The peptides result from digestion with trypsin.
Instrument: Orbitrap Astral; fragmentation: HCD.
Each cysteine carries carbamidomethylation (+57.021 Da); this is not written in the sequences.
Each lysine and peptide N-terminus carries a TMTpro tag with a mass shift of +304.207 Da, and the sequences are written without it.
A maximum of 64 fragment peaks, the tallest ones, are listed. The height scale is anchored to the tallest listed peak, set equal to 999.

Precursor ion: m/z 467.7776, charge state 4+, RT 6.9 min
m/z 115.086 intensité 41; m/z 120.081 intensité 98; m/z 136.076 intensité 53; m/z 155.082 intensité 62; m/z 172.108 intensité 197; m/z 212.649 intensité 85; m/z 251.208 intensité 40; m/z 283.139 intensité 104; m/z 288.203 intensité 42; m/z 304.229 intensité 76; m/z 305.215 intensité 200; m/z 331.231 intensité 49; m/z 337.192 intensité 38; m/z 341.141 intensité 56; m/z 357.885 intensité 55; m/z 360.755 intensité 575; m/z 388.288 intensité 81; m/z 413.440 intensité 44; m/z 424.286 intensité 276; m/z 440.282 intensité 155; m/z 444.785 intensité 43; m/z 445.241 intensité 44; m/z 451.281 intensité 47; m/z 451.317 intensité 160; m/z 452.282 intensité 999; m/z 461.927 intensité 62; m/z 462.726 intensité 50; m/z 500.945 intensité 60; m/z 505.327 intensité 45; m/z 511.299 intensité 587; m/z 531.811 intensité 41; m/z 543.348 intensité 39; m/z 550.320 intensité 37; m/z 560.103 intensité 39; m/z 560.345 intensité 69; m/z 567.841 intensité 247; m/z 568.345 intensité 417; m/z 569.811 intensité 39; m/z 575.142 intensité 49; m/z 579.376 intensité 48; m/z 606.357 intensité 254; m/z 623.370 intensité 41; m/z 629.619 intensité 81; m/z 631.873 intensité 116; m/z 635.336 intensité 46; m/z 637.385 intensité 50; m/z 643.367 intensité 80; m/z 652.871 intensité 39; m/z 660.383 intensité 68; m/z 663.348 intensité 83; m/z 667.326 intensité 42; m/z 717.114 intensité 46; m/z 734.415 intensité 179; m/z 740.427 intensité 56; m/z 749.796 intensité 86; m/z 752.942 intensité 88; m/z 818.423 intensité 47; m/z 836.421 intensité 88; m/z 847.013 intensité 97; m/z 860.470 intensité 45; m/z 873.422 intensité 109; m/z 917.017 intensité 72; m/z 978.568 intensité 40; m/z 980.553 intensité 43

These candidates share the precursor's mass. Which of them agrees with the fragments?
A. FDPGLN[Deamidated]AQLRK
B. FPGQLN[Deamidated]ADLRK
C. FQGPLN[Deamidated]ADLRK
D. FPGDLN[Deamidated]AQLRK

Select B (FPGQLN[Deamidated]ADLRK). Matched b and y ions per candidate: 3 for A, 9 for B, 6 for C and 6 for D.

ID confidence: very likely
Peak annotations: 452.282 b1, 511.299 y6(2+), 360.755 y3(2+), 424.286 a1, 606.357 b3, 567.841 y7(2+), 305.215 tag ion, 734.415 b4, 451.317 y1, 631.873 y8(2+), 283.139 PGQ internal, 120.081 F immonium, 660.383 y9(2+), 155.082 PG internal, 444.785 y5-18(2+), 623.370 prec(3+)